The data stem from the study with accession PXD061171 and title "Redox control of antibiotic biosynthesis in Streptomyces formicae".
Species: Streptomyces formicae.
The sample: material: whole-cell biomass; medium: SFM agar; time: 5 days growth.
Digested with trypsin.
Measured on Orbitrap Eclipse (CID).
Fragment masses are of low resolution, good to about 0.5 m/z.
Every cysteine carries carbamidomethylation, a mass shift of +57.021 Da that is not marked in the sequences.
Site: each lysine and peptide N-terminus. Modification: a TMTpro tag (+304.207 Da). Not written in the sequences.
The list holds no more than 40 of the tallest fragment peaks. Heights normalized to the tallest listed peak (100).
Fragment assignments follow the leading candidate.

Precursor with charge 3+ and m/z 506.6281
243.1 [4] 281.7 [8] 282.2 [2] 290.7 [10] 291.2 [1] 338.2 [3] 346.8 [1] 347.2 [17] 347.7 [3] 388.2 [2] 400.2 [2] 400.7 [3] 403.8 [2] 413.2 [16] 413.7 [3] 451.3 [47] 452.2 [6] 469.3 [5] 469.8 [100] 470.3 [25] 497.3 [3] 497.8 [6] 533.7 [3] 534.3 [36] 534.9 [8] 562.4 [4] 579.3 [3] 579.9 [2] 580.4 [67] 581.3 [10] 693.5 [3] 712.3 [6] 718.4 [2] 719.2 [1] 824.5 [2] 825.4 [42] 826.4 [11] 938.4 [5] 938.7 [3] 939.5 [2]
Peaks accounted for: 451.3 [y_1 +K], 580.4 [y_2 +E], 290.7 [y_2++], 693.5 [y_3 +L], 347.2 [y_3++], 403.8 [y_4++ +L], 712.3 [b_3 +YDE], 825.4 [b_4 +L], 413.2 [b_4++], 938.4 [b_5 +L], 469.8 [b_5++], 534.3 [b_6++ +E], 562.4 [y_2-H2O], 281.7 [y_2-H2O++], 452.2 [y_1 iso1], 581.3 [y_2 iso1], 826.4 [b_4 iso1]
Sequence: YDELLEK
Probability correct: 95%
Theoretical neutral mass: 1516.8634 Da
Backbone bonds with an ion: 4 of 6